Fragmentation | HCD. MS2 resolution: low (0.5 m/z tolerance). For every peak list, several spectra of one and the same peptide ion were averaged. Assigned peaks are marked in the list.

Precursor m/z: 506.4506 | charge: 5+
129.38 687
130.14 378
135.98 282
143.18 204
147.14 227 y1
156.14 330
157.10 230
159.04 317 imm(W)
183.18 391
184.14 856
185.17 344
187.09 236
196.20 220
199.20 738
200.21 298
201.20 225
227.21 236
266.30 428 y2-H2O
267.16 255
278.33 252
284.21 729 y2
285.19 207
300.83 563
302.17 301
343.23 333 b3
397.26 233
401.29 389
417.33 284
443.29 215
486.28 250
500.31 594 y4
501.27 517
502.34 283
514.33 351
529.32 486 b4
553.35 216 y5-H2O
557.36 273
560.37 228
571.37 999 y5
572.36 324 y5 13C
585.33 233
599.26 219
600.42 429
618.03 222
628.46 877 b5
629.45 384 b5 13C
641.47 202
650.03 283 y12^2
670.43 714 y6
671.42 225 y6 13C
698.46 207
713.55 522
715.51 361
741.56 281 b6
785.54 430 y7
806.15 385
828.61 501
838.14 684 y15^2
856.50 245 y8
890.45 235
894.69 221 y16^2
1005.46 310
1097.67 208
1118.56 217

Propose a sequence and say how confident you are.
KVDWVLLDNFHASM(ox)ADVASEHK
Probability correct: 99%

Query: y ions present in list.
y1, y2, y4, y5, y6, y7, y8, y12, y15 and y16.

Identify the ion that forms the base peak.
What appears at m/z 571.37 is y5, namely the last 5 residues (ASEHK), charge 1+.